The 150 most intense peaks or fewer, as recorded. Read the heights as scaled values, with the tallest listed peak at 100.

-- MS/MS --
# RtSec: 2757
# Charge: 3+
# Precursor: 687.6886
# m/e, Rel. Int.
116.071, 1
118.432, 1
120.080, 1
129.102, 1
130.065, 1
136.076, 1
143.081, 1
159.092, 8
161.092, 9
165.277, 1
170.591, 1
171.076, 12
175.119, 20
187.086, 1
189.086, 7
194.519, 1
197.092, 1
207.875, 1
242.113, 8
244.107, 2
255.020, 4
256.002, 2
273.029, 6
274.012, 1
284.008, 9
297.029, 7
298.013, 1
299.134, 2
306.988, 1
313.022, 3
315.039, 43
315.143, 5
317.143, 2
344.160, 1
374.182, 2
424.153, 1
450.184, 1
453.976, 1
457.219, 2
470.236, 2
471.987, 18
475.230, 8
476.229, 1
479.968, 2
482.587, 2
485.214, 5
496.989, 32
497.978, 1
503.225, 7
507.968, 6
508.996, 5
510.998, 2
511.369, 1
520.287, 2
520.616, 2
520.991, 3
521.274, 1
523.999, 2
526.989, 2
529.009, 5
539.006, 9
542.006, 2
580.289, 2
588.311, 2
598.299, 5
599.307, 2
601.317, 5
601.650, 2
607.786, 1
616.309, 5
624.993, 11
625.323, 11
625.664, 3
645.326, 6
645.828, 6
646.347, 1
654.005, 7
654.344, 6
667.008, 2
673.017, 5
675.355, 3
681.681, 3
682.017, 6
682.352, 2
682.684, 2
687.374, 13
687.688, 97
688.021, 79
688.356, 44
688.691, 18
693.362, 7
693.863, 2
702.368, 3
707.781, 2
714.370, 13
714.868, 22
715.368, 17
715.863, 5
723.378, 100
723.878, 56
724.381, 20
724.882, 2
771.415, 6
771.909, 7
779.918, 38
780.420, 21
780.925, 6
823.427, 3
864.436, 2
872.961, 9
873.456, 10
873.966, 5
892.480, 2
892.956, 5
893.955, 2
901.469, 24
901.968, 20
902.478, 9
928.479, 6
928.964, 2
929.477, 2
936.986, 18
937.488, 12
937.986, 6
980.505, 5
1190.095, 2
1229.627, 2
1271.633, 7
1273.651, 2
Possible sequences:
* TSAGWLPSFGRVWNNGRR | probable, 90%
Modifications: none
Precursor error: -0.6 ppm
Intensity explained: 73%
Backbone bonds with an ion: 9 of 17
Protein match: Centrosomal AT-AC splicing factor (CENATAC, Q86UT8)
Protein positions: 292-309
Taxon: Homo sapiens
Precursor neutral mass: 2060.044 Da
Residues the ladder does not order: P7-R11, V12-W13, N14-R17
Annotation: 120.080 imm. F | 159.092 imm. W | 161.092 a2 | 171.076 b2-H2O | 175.119 y1 | 189.086 b2 | 242.113 b3-H2O | 244.107 internal GW | 299.134 b4-H2O | 315.143 internal AGW | 317.143 b4 | 475.230 a5 | 476.229 a5 isotope | 485.214 b5-H2O | 503.225 b5 | 588.311 a6 | 598.299 b6-H2O | 599.307 b6-H2O isotope | 601.317 y15³⁺ | 601.650 y15³⁺ isotope | 616.309 b6 | 624.993 y16³⁺ | 625.323 y16³⁺ isotope | 654.005 y17³⁺ | 654.344 y17³⁺ isotope | 681.681 p-H2O³⁺ | 682.017 p-NH3³⁺ | 682.352 p-NH3³⁺ isotope | 682.684 p-NH3³⁺ 2nd isotope | 687.688 p³⁺ | 688.021 p³⁺ isotope | 688.356 p³⁺ 2nd isotope | 688.691 p³⁺ 3rd isotope | 714.370 b13-H2O²⁺ | 714.868 b13-H2O²⁺ isotope | 715.368 b13-H2O²⁺ 2nd isotope | 715.863 b13-H2O²⁺ 3rd isotope | 723.378 b13²⁺ | 723.878 b13²⁺ isotope | 724.381 b13²⁺ 2nd isotope | 724.882 b13²⁺ 3rd isotope | 771.415 y13-NH3²⁺ | 779.918 y13²⁺ | 780.420 y13²⁺ isotope | 780.925 y13²⁺ 2nd isotope | 864.436 y14-NH3²⁺ | 872.961 y14²⁺ | 873.456 y14²⁺ isotope | 873.966 y14²⁺ 2nd isotope | 892.956 y15-NH3²⁺ | 901.469 y7 | 902.478 y7 isotope | 928.479 y16-NH3²⁺ | 936.986 y16²⁺ | 937.488 y16²⁺ isotope | 937.986 y16²⁺ 2nd isotope | 980.505 y17²⁺

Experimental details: The sample was prepared from Homo sapiens. Proteolysis: trypsin. Fragmentation by HCD.